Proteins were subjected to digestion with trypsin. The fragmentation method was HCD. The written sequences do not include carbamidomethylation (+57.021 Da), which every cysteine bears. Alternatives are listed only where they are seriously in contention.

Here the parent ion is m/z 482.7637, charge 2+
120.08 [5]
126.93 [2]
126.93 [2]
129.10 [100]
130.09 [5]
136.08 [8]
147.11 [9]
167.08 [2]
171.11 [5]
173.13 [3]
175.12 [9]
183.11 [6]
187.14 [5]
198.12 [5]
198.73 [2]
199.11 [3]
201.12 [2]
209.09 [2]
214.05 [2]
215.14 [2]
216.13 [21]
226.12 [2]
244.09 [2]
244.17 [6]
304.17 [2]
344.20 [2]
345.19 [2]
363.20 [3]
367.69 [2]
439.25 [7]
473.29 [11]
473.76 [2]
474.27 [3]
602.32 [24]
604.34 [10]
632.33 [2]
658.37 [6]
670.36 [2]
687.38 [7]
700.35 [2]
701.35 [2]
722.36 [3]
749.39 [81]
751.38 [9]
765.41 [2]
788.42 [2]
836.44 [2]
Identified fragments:
120.08: Imm-F
175.12: y1
198.12: b2-H2O
199.11: b2-NH3
216.13: b2
244.09: int EN
345.19: b3-H2O
363.20: b3
439.25: y7++
473.29: y4
473.76: parent-H2O++
602.32: y5
701.35: b6-H2O
749.39: y6
Candidates:
- SKFENLAR [90%]
Modifications: none
Elemental formula: C42H69N13O13
Matched intensity: 45%
Order not fixed by the main ion series: N5-A7